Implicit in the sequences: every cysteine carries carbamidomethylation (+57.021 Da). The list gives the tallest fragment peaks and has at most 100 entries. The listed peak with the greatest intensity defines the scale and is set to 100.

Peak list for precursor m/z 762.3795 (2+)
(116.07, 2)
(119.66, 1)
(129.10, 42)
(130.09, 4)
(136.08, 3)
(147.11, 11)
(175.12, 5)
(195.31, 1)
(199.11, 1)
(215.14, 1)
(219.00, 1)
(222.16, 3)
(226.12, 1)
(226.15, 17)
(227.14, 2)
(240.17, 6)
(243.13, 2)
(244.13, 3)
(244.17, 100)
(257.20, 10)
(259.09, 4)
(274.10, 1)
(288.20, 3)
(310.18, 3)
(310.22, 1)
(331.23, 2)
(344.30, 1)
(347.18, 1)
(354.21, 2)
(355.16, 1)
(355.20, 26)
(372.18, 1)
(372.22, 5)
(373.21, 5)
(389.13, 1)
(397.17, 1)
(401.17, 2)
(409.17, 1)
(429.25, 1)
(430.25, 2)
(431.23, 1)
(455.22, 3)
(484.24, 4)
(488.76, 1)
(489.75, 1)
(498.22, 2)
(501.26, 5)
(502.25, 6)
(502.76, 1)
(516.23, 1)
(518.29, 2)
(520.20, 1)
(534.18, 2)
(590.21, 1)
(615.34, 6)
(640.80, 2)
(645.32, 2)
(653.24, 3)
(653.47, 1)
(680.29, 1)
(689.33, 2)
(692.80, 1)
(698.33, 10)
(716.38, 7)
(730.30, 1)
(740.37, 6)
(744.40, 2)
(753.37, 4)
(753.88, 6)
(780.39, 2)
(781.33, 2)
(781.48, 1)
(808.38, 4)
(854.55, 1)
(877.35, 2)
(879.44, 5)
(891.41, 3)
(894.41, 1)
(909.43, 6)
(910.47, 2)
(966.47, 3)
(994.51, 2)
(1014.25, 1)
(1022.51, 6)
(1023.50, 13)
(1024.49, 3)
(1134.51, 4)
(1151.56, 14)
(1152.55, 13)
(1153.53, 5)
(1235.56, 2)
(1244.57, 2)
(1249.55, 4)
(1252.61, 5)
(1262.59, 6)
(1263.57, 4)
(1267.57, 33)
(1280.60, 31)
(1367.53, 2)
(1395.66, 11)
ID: KKDEGSYTLEEPK
Certainty: almost certain
PTMs: none
Formula: C66H106N16O25
Monoisotopic mass: 1522.7515 Da
Precursor error: -4.6 ppm
Matched intensity: 82%
Bond coverage: 12 of 12
Taxon: Homo sapiens
Order taken from the database: none
What each peak is: 129.10 -> y1-18, 130.09 -> y1-17, 136.08 -> immonium Y, 147.11 -> y1, 215.14 -> internal TL, 226.15 -> y2-18, 227.14 -> y2-17, 240.17 -> b2-17, 243.13 -> internal LE, 244.13 -> internal KD, 244.17 -> y2, 257.20 -> b2, 259.09 -> internal EE, 274.10 -> internal EGS, 354.21 -> b3-18, 355.20 -> b3-17, 372.18 -> internal LEE, 372.22 -> b3, 373.21 -> y3, 389.13 -> internal DEGS, 409.17 -> internal GSYT, 455.22 -> b8(2+), 484.24 -> b4-17, 501.26 -> b4, 502.25 -> y4, 502.76 -> b9-18(2+), 615.34 -> y5, 640.80 -> b11(2+), 645.32 -> b6, 689.33 -> b12(2+), 698.33 -> y12(2+), 716.38 -> y6, 753.37 -> prec-18(2+), 753.88 -> prec-17(2+), 780.39 -> a7, 808.38 -> b7, 879.44 -> y7, 891.41 -> b8-18, 909.43 -> b8, 966.47 -> y8, 1022.51 -> b9, 1023.50 -> y9, 1151.56 -> b10, 1152.55 -> y10, 1249.55 -> y11-18, 1252.61 -> a11, 1262.59 -> b11-18, 1263.57 -> b11-17, 1267.57 -> y11, 1280.60 -> b11, 1395.66 -> y12

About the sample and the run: Organism(s): Homo sapiens. Conditions of this sample: clinical group: histologically normal; time: adult; material: urinary bladder; extract: basic reversed-phase peptide fractionation; method: basic reversed-phase fractionation, LTQ Orbitrap Elite; fraction: 13. Enzymatic digestion was performed using trypsin. Which fragmentation method? HCD.